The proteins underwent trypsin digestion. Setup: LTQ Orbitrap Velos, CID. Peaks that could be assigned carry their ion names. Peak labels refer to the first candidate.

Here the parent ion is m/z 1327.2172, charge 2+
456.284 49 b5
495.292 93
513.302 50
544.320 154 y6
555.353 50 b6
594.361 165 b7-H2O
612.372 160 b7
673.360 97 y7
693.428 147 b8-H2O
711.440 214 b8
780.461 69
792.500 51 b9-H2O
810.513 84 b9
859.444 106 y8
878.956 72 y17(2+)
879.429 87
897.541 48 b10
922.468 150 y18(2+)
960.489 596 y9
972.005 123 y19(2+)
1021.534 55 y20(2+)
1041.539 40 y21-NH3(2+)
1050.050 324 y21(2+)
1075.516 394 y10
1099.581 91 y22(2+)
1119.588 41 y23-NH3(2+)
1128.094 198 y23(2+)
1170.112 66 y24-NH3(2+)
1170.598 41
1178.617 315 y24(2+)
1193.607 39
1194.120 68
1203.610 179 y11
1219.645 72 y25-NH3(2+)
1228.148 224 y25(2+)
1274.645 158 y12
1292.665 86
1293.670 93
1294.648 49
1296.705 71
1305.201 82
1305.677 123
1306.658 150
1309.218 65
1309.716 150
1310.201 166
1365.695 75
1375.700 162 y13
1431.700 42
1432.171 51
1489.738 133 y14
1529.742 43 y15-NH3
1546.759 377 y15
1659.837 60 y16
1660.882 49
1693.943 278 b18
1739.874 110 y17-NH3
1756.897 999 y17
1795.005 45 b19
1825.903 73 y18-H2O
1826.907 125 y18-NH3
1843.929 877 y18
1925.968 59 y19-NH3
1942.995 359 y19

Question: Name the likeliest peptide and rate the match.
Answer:
#1 VVVTGVGVVSPLGNTAKDTWEAAVAGR 0.99

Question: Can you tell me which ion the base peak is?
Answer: The ion y17 gives the peak at m/z 1756.897; it corresponds to the last 17 residues (PLGNTAKDTWEAAVAGR), charge 1+.

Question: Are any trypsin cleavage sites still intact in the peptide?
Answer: 1 found, after K17.

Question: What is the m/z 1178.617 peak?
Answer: The signal at m/z 1178.617 corresponds to y24(2+), namely the last 24 residues (TGVGVVSPLGNTAKDTWEAAVAGR), charge 2+.